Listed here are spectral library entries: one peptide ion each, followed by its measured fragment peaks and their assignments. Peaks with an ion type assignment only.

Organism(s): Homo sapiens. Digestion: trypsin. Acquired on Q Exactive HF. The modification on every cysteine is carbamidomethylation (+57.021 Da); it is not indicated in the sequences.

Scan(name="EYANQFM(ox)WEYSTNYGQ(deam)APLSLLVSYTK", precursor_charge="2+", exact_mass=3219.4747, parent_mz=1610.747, data={248.160: (8, "y2+"), 411.224: (6, "y3+"), 498.256: (62, "y4+"), 588.239: (7, "b5-H2O+"), 589.229: (5, "b5-NH3+"), 597.326: (38, "y5+"), 606.255: (7, "b5+"), 710.408: (35, "y6+"), 735.315: (20, "b6-H2O+"), 736.304: (6, "b6-NH3+"), 823.490: (9, "y7+"), 882.342: (14, "b7-H2O+"), 900.352: (6, "b7+"), 910.526: (25, "y8+"), 1069.419: (8, "b8-NH3+"), 1120.663: (100, "y10+"), 1191.698: (48, "y11+"), 1198.457: (5, "b9-NH3+"), 1320.745: (6, "y12+"), 1377.764: (30, "y13+"), 1540.833: (20, "y14+"), 1654.864: (26, "y15+"), 1755.914: (24, "y16+"), 1842.965: (53, "y17+"), 2006.021: (38, "y18+"), 2135.048: (24, "y19+")})
Posterior probability: 90%
Other candidates: EYANQFM(ox)WEYSTN(deam)YGQAPLSLLVSYTK [10%]

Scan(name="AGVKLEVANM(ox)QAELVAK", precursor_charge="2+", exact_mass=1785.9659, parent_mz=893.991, data={129.102: (100, "y1-H2O+"), 130.087: (7, "y1-NH3+"), 147.113: (20, "y1+"), 218.150: (30, "y2+"), 317.219: (9, "y3+"), 430.301: (12, "y4+"), 451.303: (10, "b5-H2O+"), 469.311: (28, "b5+"), 598.352: (31, "b6+"), 697.420: (23, "b7+"), 768.455: (8, "b8+"), 955.516: (11, "y9-CH4SO+"), 1019.517: (11, "y9+"), 1090.568: (41, "y10+"), 1125.617: (7, "y11-CH4SO+"), 1189.611: (28, "y11+"), 1254.659: (20, "y12-CH4SO+"), 1318.657: (28, "y12+"), 1367.747: (7, "y13-CH4SO+"), 1431.741: (12, "y13+")})
Posterior probability: 99%

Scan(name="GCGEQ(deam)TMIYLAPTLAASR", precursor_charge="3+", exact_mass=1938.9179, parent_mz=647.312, data={136.076: (45, "immonium Y"), 171.113: (5, "int. PT-CO"), 175.118: (3, "y1+"), 181.097: (3, "int. PT-H2O"), 190.064: (1, "a2+"), 199.107: (4, "int. PT"), 218.059: (4, "b2+"), 249.160: (4, "int. IY-CO"), 277.155: (5, "int. IY"), 333.186: (4, "y3+"), 358.208: (8, "y7++"), 404.225: (13, "y4+"), 517.308: (14, "y5+"), 618.355: (17, "y6+"), 634.210: (1, "b6+"), 697.400: (7, "y7-H2O+"), 698.386: (4, "y7-NH3+"), 715.409: (100, "y7+"), 747.243: (3, "b7-H2O+"), 765.259: (8, "b7+"), 786.446: (31, "y8+"), 850.339: (2, "a8+"), 860.323: (8, "b8-H2O+"), 878.339: (18, "b8+"), 899.533: (14, "y9+"), 1023.389: (6, "b9-H2O+"), 1041.400: (13, "b9+"), 1062.587: (8, "y10+"), 1154.485: (1, "b10+")})
Posterior probability: 95%

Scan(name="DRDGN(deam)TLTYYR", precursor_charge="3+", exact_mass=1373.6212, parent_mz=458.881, data={136.076: (66, "immonium Y"), 175.119: (41, "y1+"), 321.156: (14, "y2-NH3+"), 338.181: (27, "y2+"), 501.246: (46, "y3+"), 559.210: (56, "b5+"), 584.283: (6, "y4-H2O+"), 602.293: (100, "y4+"), 642.249: (21, "b6-H2O+"), 660.260: (58, "b6+"), 697.366: (6, "y5-H2O+"), 773.342: (13, "b7+")})
Posterior probability: 95%

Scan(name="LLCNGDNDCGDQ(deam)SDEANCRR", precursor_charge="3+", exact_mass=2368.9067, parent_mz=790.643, data={175.119: (8, "y1+"), 199.181: (100, "a2+"), 227.175: (41, "b2+"), 275.080: (11, "int. CN"), 332.103: (7, "int. CNG"), 387.207: (11, "b3+"), 447.131: (6, "int. CNGD"), 568.744: (8, "y9++"), 654.755: (9, "y11++"), 734.777: (43, "y12++"), 792.296: (20, "y13++"), 805.374: (8, "y6+"), 849.315: (38, "y14++"), 906.821: (19, "y15++"), 935.339: (66, "y16++"), 983.848: (24, "y17-NH3++"), 992.367: (55, "y17++"), 1063.856: (27, "y18-NH3++"), 1072.376: (77, "y18++"), 1136.484: (8, "y9+")})
Posterior probability: 90%